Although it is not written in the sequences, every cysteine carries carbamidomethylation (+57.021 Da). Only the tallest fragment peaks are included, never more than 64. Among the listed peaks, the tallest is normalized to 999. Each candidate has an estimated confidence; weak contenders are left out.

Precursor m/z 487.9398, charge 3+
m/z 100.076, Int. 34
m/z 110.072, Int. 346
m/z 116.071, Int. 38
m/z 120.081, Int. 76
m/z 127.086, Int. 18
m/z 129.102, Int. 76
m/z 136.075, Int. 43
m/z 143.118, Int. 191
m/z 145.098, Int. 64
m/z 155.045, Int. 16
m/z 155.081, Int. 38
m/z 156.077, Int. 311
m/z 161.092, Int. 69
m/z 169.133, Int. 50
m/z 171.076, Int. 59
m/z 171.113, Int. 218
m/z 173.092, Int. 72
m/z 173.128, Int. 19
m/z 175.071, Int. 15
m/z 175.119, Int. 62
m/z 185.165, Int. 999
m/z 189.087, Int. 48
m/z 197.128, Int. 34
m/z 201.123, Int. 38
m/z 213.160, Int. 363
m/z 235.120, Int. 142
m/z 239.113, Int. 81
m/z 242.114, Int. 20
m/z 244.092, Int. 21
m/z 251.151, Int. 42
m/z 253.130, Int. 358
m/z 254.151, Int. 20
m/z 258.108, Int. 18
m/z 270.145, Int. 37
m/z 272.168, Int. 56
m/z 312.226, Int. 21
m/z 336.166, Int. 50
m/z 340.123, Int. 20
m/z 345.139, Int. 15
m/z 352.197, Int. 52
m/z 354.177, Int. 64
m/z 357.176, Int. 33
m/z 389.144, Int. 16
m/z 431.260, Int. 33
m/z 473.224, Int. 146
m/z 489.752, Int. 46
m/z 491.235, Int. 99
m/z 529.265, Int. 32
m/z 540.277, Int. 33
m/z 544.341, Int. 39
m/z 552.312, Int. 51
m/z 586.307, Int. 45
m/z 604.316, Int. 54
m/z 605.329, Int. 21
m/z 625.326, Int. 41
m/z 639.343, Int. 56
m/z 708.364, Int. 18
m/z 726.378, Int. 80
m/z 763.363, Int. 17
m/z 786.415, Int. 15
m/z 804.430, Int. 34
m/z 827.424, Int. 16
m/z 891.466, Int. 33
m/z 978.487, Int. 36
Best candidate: VIVATSSSLIHTPH - near certain, 99%
Modifications: none | Formula: C65H108N18O20 | Calculated monoisotopic mass: 1460.7987 Da | Precursor mass error: -0.8 ppm | Backbone bonds with an ion: 11 of 13 | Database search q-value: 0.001 | From protein: 5-methyltetrahydropteroyltriglutamate--homocysteine S-methyltransferase (met-8, Q1K5P6) | Position in protein: 325-338 | Protein's organism: Neurospora crassa | Measured neutral mass: 1460.798 Da | Peptide ends: one end was not made by the enzyme | Residues the ladder does not order: V1-I2, S8-L9
Ions assigned:
ion	m/z
H immonium	110.072
internal VA-CO	143.118
internal AT-CO	145.098
internal AT-H2O	155.081
y1	156.077
internal TS-CO	161.092
internal TS-H2O	171.076
internal VA	171.113
internal AT	173.092
internal SL-CO	173.128
internal SS	175.071
a2	185.165
internal TS	189.087
internal SL	201.123
b2	213.160
y2-H2O	235.120
internal HT	239.113
internal IH	251.151
y2	253.130
b3	312.226
y3-H2O	336.166
internal IHT	352.197
y3	354.177
y4-H2O	473.224
y9 2+	489.752
y4	491.235
y10 2+	540.277
y5-H2O	586.307
y5	604.316
y12 2+	625.326
y7-H2O	786.415
y7	804.430
y8	891.466
y9	978.487

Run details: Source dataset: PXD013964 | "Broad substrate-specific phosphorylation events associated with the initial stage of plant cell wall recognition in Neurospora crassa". The sample material stems from Neurospora crassa. Sample conditions: strain: FGSC 2489; genotype: wild type; medium: Vogel's salts, pre-grown on 2% sucrose; treatment: glucomannodextrins; dose: 2 mM; time: 2 minute. Proteolysis was carried out with trypsin. Analysis was carried out on Q Exactive.